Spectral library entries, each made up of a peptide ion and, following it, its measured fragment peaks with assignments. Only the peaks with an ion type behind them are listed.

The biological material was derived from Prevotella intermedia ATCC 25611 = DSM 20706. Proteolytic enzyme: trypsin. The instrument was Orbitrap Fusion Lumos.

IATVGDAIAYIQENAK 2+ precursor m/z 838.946
[
157.133=17 "a2"
173.092=9 "internal AT"
185.128=36 "b2"
201.123=12 "y2-NH3"
244.092=9 "internal EN"
268.166=44 "b3-H2O"
286.176=36 "b3"
332.193=19 "y3"
343.160=14 "internal VGDA"
367.233=14 "b4-H2O"
444.208=12 "y4-NH3"
461.236=15 "y4"
539.280=12 "b6-H2O"
572.269=18 "y5-NH3"
589.294=40 "y5"
610.318=17 "b7-H2O"
702.379=34 "y6"
723.401=12 "b8-H2O"
865.440=58 "y7"
936.477=100 "y8"
1049.567=43 "y9"
1120.594=29 "y10"
1235.623=21 "y11"
1292.646=93 "y12"
1391.722=22 "y13"
]
Posterior probability: 0.99

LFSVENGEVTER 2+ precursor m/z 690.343
[
120.080=30 "Imm-F"
159.113=12 "internal SV-CO"
175.119=12 "y1"
187.107=8 "internal SV"
201.123=3 "internal VT"
229.119=3 "internal VE"
233.165=56 "a2"
235.108=5 "internal FS"
261.160=29 "b2"
304.160=3 "y2"
316.149=4 "internal SVE"
330.181=20 "b3-H2O"
348.192=14 "b3"
405.209=11 "y3"
429.252=3 "b4-H2O"
458.207=4 "y8-H2O++"
504.277=10 "y4"
633.319=8 "y5"
787.360=5 "y7-NH3"
804.383=41 "y7"
915.414=7 "y8-H2O"
933.425=69 "y8"
1032.494=26 "y9"
1101.518=5 "y10-H2O"
1119.525=100 "y10"
1266.591=6 "y11"
]
Posterior probability: 0.99

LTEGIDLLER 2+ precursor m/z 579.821
[
86.096=26 "Imm-L/I"
102.055=5 "Imm-E"
143.118=2 "internal GI-CO"
171.113=1 "internal GI"
175.119=12 "y1"
187.071=3 "internal EG"
187.144=42 "a2"
197.128=24 "b2-H2O"
203.103=10 "internal TE-CO"
213.087=4 "internal TE-H2O"
215.139=27 "b2"
229.118=1 "internal ID"
231.097=9 "internal TE"
282.145=2 "internal EGI-H2O"
287.135=2 "y2-NH3"
288.119=8 "internal TEG"
300.156=1 "internal EGI"
304.162=8 "y2"
326.171=9 "b3-H2O"
373.208=4 "a4"
383.193=4 "b4-H2O"
399.227=1 "y7-H2O++"
400.220=1 "y3-NH3"
401.203=6 "b4"
417.246=16 "y3"
496.274=1 "b5-H2O"
514.276=2 "y9-H2O++"
523.279=1 "y9++"
530.330=30 "y4"
570.817=3 "precursor-H2O++"
611.303=1 "b6-H2O"
627.347=1 "y5-H2O"
628.330=2 "y5-NH3"
629.318=1 "b6"
645.357=57 "y5"
758.440=14 "y6"
798.431=1 "y7-NH3"
815.461=85 "y7"
926.494=15 "y8-H2O"
944.504=100 "y8"
1027.540=4 "y9-H2O"
1045.551=36 "y9"
]
Posterior probability: 0.99

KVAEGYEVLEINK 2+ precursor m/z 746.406
[
101.107=7 "a1"
102.055=2 "Imm-E"
129.102=100 "y1-H2O"
130.086=6 "y1-NH3"
147.113=14 "y1"
171.113=3 "internal VA"
200.175=7 "a2"
210.160=5 "b2-H2O"
211.144=3 "b2-NH3"
228.171=10 "b2"
243.133=6 "internal LE"
243.145=3 "y2-H2O"
244.129=8 "y2-NH3"
261.155=42 "y2"
281.197=3 "b3-H2O"
299.208=6 "b3"
342.202=4 "internal EVL"
350.135=4 "internal EGY"
357.214=3 "y3-NH3"
374.240=19 "y3"
400.255=3 "a4"
421.173=3 "internal AEGY"
428.251=6 "b4"
449.205=3 "internal GYEV"
479.177=3 "internal EGYE"
485.272=6 "b5"
503.282=12 "y4"
616.366=14 "y5"
620.339=3 "a6"
648.336=4 "b6"
715.434=10 "y6"
737.400=3 "precursor-H2O++"
737.896=8 "precursor-NH3++"
777.377=12 "b7"
844.477=7 "y7"
876.446=17 "b8"
989.530=11 "b9"
1007.541=7 "y8"
1064.561=22 "y9"
1101.553=3 "b10-NH3"
1118.571=24 "b10"
1193.601=12 "y10"
1231.652=10 "b11"
1247.620=4 "y11-NH3"
1264.639=43 "y11"
1346.690=6 "y12-NH3"
1363.708=17 "y12"
]
Posterior probability: 0.99

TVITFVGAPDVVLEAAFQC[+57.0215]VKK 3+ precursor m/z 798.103
[
120.080=30 "Imm-F"
129.102=24 "y1-H2O"
147.113=12 "y1"
173.128=81 "a2"
187.144=15 "internal IT-CO"
201.123=100 "b2"
213.086=25 "internal PD"
215.138=24 "internal IT"
221.129=14 "internal TF-CO"
249.122=18 "internal TF"
304.166=14 "internal FVG"
312.156=27 "internal PDV"
314.206=23 "b3"
397.245=18 "b4-H2O"
411.224=26 "internal PDVV"
415.256=15 "b4"
524.306=23 "internal PDVVL"
544.310=17 "b5-H2O"
662.363=17 "y5"
802.430=43 "y14++"
802.930=52 "y14++ isotope"
809.432=24 "y6"
837.951=13 "y15++"
838.446=14 "y15++ isotope"
880.470=35 "y7"
915.990=28 "y17++"
951.508=65 "y8"
1080.551=34 "y9"
1193.630=73 "y10"
1292.700=42 "y11"
1603.843=67 "y14"
]
Posterior probability: 0.99

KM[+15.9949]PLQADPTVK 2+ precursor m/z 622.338
[
101.107=1 "a1"
129.102=24 "y1-H2O"
130.086=4 "y1-NH3"
147.112=10 "y1"
181.097=4 "internal PT-H2O"
183.149=2 "internal PL-CO"
199.107=1 "internal PT"
211.144=2 "internal PL"
212.139=29 "b2-CH4SO"
228.170=1 "y2-H2O"
246.181=9 "y2"
258.127=4 "b2-H2O"
259.111=5 "b2-NH3"
276.137=28 "b2"
280.165=4 "internal PTV-H2O"
298.176=2 "internal PTV"
315.130=2 "internal QAD"
339.203=5 "internal PLQ"
347.228=3 "y3"
358.180=2 "internal M[+15.9949]PL"
410.240=2 "internal PLQA"
426.271=9 "y4-H2O"
428.214=1 "internal LQAD"
444.281=76 "y4"
484.774=12 "y9++"
490.745=1 "b9-H2O++"
525.266=21 "internal PLQAD"
526.291=5 "y10-CH4SO++"
558.292=5 "y10++"
559.308=5 "y5"
590.340=23 "precursor-CH4SO++"
613.829=1 "precursor-NH3++"
614.331=3 "b5"
630.345=7 "y6"
685.368=1 "b6"
736.398=17 "b7-CH4SO"
741.378=3 "y7-NH3"
758.403=11 "y7"
783.370=2 "b7-NH3"
800.396=22 "b7"
871.487=5 "y8"
934.497=2 "b9-CH4SO"
950.527=3 "y9-H2O"
968.540=100 "y9"
980.485=3 "b9-H2O"
998.496=3 "b9"
1033.563=3 "b10-CH4SO"
1051.576=7 "y10-CH4SO"
1097.558=2 "b10"
1115.575=5 "y10"
]
Posterior probability: 0.99